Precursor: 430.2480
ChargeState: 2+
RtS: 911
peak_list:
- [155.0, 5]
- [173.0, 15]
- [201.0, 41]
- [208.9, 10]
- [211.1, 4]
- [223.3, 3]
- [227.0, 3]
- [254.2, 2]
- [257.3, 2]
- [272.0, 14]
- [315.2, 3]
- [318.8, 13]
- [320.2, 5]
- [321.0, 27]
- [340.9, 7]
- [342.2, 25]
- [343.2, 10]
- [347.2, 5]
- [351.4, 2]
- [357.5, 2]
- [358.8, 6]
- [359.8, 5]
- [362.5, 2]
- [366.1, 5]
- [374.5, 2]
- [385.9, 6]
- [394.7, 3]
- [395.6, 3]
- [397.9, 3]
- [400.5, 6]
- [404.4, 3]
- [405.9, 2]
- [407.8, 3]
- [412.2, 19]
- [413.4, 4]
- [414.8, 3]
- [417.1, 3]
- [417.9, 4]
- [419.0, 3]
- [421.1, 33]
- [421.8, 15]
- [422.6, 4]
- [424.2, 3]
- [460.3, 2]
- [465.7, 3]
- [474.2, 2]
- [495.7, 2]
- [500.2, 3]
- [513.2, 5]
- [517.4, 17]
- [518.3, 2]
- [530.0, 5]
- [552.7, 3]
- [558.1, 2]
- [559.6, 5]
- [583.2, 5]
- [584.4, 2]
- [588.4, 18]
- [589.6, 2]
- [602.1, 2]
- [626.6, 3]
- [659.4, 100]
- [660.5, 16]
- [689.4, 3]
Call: AEAAGLTVK (confident)
Modifications: none | Formula: C37H66N10O13 | Share of listed intensity explained: 49% | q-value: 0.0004 | From protein: Ketol-acid reductoisomerase (NADP(+)) (ilvC, A0A4P9C686) | Residues: 57-65
Ion assignments: 173.0 a2; 201.0 b2; 254.2 b3-H2O; 343.2 b4; 347.2 y3; 421.1 parent-H2O(2+); 460.3 y4; 513.2 b6; 517.4 y5; 518.3 y5 iso1; 588.4 y6; 589.6 y6 iso1; 659.4 y7; 660.5 y7 iso1

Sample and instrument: Taxonomy: Eubacterium maltosivorans. Conditions of this sample: material: cells; time: late exponential phase. The protease here was trypsin. These are CID spectra acquired on LTQ Orbitrap. Expect fragment mass errors of up to 0.5 m/z.